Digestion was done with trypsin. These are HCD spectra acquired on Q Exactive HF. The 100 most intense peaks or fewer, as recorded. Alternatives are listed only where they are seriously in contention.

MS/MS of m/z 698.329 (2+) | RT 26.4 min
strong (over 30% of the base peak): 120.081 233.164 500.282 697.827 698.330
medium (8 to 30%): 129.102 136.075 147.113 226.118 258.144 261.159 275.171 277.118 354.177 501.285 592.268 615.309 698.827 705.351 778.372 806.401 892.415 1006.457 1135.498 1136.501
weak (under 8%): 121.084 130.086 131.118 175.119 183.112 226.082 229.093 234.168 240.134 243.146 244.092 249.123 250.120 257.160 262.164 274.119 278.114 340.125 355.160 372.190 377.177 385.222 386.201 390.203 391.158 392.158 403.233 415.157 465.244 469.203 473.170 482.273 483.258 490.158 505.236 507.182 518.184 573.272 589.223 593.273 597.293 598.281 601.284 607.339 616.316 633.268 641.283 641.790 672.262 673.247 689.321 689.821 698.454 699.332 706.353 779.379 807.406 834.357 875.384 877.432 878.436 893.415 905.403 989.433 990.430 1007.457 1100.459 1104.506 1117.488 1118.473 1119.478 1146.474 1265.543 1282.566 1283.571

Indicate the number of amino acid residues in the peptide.
The peptide has 11 residues.

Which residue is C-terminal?
Lysine (K)

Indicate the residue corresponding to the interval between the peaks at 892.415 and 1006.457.
That is a gap of 114.042, so it matches asparagine (N) (residue mass 114.043).

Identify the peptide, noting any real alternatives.
LFENNYDPQQK
Confidence in the match: confident, 99%
Also possible: nothing close

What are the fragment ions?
[(120.081, "imm(F)"), (121.084, "imm(F) iso1"), (129.102, "y1-H2O"), (130.086, "y1-NH3"), (136.075, "imm(Y)"), (147.113, "y1"), (226.082, "internal-EN-H2O"), (226.118, "internal-PQ"), (229.093, "internal-NN"), (233.164, "a2"), (234.168, "a2 iso1"), (243.146, "b2-H2O"), (244.092, "internal-EN"), (249.123, "internal-FE-CO"), (250.120, "internal-NY-CO"), (257.160, "y2-H2O"), (258.144, "y2-NH3"), (261.159, "b2"), (262.164, "b2 iso1"), (275.171, "y2"), (277.118, "internal-FE"), (278.114, "internal-NY"), (354.177, "internal-PQQ"), (372.190, "b3-H2O"), (385.222, "y3-H2O"), (386.201, "y3-NH3"), (390.203, "b3"), (391.158, "internal-FEN"), (392.158, "internal-NNY"), (403.233, "y3"), (469.203, "internal-DPQQ"), (482.273, "y4-H2O"), (483.258, "y4-NH3"), (500.282, "y4"), (501.285, "y4 iso1"), (507.182, "internal-NNYD"), (597.293, "y5-H2O"), (598.281, "y5-NH3"), (615.309, "y5"), (616.316, "y5 iso1"), (633.268, "y10-NH3++"), (689.321, "p-H2O++"), (689.821, "p-H2O++ iso1"), (698.330, "p++"), (698.827, "p++ iso1"), (699.332, "p++ iso2"), (778.372, "y6"), (779.379, "y6 iso1"), (875.384, "y7-NH3"), (892.415, "y7"), (893.415, "y7 iso1"), (989.433, "y8-NH3"), (990.430, "y8-NH3 iso1"), (1006.457, "y8"), (1007.457, "y8 iso1"), (1117.488, "y9-H2O"), (1118.473, "y9-NH3"), (1119.478, "y9-NH3 iso1"), (1135.498, "y9"), (1136.501, "y9 iso1"), (1265.543, "y10-NH3"), (1282.566, "y10"), (1283.571, "y10 iso1")]

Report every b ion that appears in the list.
b2 and b3.

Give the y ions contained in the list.
y1, y2, y3, y4, y5, y6, y7, y8, y9 and y10.

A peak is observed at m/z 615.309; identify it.
The m/z 615.309 peak is y5, meaning the last 5 residues (DPQQK), charge 1+.

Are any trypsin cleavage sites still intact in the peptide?
There are none.